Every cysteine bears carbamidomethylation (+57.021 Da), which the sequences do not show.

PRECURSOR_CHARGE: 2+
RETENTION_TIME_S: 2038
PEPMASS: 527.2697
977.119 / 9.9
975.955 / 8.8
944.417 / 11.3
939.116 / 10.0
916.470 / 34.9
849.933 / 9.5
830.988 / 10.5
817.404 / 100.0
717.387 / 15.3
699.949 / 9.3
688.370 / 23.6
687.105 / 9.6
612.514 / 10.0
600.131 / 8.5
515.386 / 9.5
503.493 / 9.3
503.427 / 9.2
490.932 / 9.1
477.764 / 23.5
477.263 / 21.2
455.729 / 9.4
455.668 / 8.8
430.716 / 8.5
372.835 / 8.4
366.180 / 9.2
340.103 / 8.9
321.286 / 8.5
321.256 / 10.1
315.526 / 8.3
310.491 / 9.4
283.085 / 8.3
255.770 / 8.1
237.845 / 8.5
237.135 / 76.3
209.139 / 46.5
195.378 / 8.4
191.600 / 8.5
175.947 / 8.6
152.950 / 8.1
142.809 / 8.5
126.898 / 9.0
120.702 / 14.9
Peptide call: HVEAVK[Succinyl]DR (strong)
Modifications: succinylation on K6; Chemical formula: C44H72N14O16; Theoretical neutral mass: 1052.5251 Da; Precursor mass error: -0.2 ppm; Share of listed intensity explained: 44%; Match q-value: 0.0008; Protein's organism: Saccharomyces cerevisiae; Measured neutral mass: 1052.525 Da; Order taken from the database: A4-R8
Assigned peaks:
y5	688.37
y6	817.40
y7	916.47
b2	237.14
b3	366.18
a2	209.14

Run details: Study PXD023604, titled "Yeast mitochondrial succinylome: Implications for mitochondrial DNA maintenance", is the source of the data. Biological source: Saccharomyces cerevisiae. Recorded for this sample: material: mitochondria (mitoplasts); genotype: wild type; extract: anti-succinyllysine enrichment. The proteins had been digested by trypsin. The measurements used LTQ Orbitrap Elite as the mass spectrometer and HCD for fragmentation.